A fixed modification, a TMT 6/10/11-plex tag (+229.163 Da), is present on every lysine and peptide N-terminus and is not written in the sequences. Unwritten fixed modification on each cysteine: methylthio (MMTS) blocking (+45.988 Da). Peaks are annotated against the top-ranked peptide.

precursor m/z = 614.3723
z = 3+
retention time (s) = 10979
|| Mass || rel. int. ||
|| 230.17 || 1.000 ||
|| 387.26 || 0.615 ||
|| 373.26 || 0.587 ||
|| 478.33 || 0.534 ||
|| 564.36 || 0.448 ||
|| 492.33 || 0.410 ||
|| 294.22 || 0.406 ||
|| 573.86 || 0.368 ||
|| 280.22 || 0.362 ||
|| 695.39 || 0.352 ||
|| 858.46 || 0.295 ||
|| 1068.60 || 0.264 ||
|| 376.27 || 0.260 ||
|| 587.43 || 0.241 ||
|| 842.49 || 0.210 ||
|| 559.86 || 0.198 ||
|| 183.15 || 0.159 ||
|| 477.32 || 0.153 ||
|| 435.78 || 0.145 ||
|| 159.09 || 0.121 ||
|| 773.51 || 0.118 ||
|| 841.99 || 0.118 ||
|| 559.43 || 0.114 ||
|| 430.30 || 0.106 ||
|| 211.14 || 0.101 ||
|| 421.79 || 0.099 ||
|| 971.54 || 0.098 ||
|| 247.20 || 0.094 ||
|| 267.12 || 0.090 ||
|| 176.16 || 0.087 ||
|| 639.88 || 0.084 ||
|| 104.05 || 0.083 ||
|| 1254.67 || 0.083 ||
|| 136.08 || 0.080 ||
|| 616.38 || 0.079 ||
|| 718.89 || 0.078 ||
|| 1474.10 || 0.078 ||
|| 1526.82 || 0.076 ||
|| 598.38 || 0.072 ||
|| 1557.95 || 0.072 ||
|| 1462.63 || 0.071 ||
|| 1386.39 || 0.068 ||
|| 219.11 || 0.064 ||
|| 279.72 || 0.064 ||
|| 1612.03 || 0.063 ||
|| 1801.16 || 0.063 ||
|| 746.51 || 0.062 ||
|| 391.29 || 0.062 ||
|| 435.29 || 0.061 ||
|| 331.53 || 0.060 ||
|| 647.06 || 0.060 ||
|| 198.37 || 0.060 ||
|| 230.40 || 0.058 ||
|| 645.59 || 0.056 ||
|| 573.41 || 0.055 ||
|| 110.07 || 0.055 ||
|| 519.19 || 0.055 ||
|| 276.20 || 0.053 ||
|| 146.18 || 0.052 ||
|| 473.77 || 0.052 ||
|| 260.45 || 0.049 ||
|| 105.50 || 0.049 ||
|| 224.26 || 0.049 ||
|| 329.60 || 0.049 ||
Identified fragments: Imm-M at 104.05 | Imm-Y at 136.08 | Imm-W at 159.09 | PL-CO internal at 183.15 | PL internal at 211.14 | intact tag at 230.17 | b1^2 at 294.22 | y1 at 376.27 | b2^2 at 387.26 | b3^2 at 435.78 | y2 at 477.32 | b4^2 at 492.33 | a1 at 559.43 | y3 at 564.36 | b5^2 at 573.86 | b1 at 587.43 | y4 at 695.39 | b2 at 773.51 | y5 at 858.46 | y6 at 971.54 | y7 at 1068.60 | y8 at 1254.67
ID: KWPLYMSTK
Certainty: confident, 99%
Modifications: only the fixed ones
Elemental formula: C79[13C]12H144N15[15N]3O19S
Calculated monoisotopic mass: 1840.0889 Da
Precursor error: +3.3 ppm
Matched intensity: 57%
Backbone bonds with an ion: 8 of 8
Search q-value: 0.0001
Source protein: Isocitrate dehydrogenase [NADP] (IDH2, A0A5F9DQ55)
Organism: Oryctolagus cuniculus
Measured neutral mass: 1840.095 Da

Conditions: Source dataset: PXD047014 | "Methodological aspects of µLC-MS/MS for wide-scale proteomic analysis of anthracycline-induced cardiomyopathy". Sample from Oryctolagus cuniculus. Conditions of this sample: strain: New Zealand White; material: left ventricular myocardium; tmt channels: daunorubicin-treated and saline control, 3 animals each. Cleavage enzyme: trypsin. For these measurements the instrument was Q Exactive and fragmentation was done by HCD.